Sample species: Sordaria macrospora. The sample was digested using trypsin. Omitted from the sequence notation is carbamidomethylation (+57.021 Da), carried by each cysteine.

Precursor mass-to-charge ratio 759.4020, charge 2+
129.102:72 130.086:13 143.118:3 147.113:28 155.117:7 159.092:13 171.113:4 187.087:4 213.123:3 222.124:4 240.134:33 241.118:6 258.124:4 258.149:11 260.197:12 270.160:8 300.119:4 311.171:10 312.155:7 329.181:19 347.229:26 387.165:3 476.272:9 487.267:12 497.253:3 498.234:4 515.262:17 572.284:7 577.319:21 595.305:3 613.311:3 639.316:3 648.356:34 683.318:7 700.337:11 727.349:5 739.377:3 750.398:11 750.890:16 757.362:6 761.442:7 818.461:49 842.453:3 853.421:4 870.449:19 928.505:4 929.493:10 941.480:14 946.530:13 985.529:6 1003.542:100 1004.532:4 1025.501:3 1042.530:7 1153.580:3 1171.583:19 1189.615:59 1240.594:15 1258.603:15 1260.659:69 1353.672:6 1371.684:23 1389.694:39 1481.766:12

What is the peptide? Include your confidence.
KEAWGQGIATESLK
Conf.: 0.99
Competing matches: none close

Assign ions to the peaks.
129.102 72 y1-H2O
130.086 13 y1-NH3
143.118 3 GI-CO internal
147.113 28 y1
155.117 7 ?
159.092 13 imm(W)
171.113 4 GI internal
187.087 4 ?
213.123 3 ?
222.124 4 ?
240.134 33 b2-H2O
241.118 6 b2-NH3
258.124 4 AW internal
258.149 11 b2
260.197 12 y2
270.160 8 ?
300.119 4 ?
311.171 10 b3-H2O
312.155 7 b3-NH3
329.181 19 b3
347.229 26 y3
387.165 3 EAW internal
476.272 9 y4
487.267 12 a4
497.253 3 b4-H2O
498.234 4 b4-NH3
515.262 17 b4
572.284 7 b5
577.319 21 y5
595.305 3 ?
613.311 3 ?
639.316 3 ?
648.356 34 y6
683.318 7 b6-NH3
700.337 11 b6
727.349 5 ?
739.377 3 ?
750.398 11 precursor-H2O²⁺
750.890 16 precursor-NH3²⁺
757.362 6 b7
761.442 7 y7
818.461 49 y8
842.453 3 a8
853.421 4 b8-NH3
870.449 19 b8
928.505 4 y9-H2O
929.493 10 y9-NH3
941.480 14 b9
946.530 13 y9
985.529 6 y10-H2O
1003.542 100 y10
1004.532 4 ?
1025.501 3 b10-NH3
1042.530 7 b10
1153.580 3 ?
1171.583 19 b11
1189.615 59 y11
1240.594 15 b12-H2O
1258.603 15 b12
1260.659 69 y12
1353.672 6 b13-H2O
1371.684 23 b13
1389.694 39 y13
1481.766 12 ?